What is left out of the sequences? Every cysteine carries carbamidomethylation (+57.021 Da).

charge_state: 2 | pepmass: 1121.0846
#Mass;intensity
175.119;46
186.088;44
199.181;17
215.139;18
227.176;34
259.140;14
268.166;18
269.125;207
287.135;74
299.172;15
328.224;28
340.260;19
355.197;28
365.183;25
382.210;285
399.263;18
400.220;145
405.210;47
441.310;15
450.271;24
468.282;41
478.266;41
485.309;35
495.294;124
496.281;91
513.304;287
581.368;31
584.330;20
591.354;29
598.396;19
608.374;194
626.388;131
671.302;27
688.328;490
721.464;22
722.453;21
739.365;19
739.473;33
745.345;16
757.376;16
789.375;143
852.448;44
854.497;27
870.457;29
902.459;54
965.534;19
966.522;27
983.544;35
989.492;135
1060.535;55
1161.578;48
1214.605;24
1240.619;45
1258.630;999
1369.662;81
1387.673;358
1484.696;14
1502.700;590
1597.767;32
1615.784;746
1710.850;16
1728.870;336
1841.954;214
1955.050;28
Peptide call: NATILILDEPTASLTPGETER
Probability: 0.99
Runners-up: none close
Modified residues: none
Matched intensity: 94%
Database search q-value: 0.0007
Observed mass: 2240.155 Da
Order not fixed by the main ion series: N1-A2, P16-E18, T19-E20
Assignments: 175.119 -> y1, 186.088 -> b2, 199.181 -> internal-IL-28, 215.139 -> internal-TI, 227.176 -> internal-IL, 259.140 -> a3, 269.125 -> b3-18, 287.135 -> b3, 328.224 -> internal-TIL, 340.260 -> internal-ILI, 382.210 -> b4-18, 399.263 -> internal-ATIL, 400.220 -> b4, 405.210 -> y3, 441.310 -> internal-TILI, 485.309 -> a5, 495.294 -> b5-18, 496.281 -> b5-17, 513.304 -> b5, 598.396 -> a6, 608.374 -> b6-18, 626.388 -> b6, 671.302 -> y6-17, 688.328 -> y6, 721.464 -> b7-18, 722.453 -> b7-17, 739.473 -> b7, 789.375 -> y7, 854.497 -> b8, 902.459 -> y8, 965.534 -> b9-18, 966.522 -> b9-17, 983.544 -> b9, 989.492 -> y9, 1060.535 -> y10, 1161.578 -> y11, 1240.619 -> y12-18, 1258.630 -> y12, 1369.662 -> y13-18, 1387.673 -> y13, 1484.696 -> y14-18, 1502.700 -> y14, 1597.767 -> y15-18, 1615.784 -> y15, 1710.850 -> y16-18, 1728.870 -> y16, 1841.954 -> y17, 1955.050 -> y18

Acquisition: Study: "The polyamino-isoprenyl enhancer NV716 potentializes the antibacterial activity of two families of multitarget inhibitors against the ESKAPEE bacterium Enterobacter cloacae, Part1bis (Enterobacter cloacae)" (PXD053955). Sample origin: Enterobacter cloacae. Cells treated overnight with probe plus NV716 were bead-lysed, clicked to desthiobiotin-PEG3-azide and enriched on streptavidin. Proteins ran briefly into a NuPAGE gel and were trypsin digested. LC-MS/MS ran on a Q Exactive Plus with HCD, label-free quantification. Digestion of the proteins employed trypsin. The peptides were measured on Q Exactive Plus. Note that fragments of known charge are reported as if singly charged.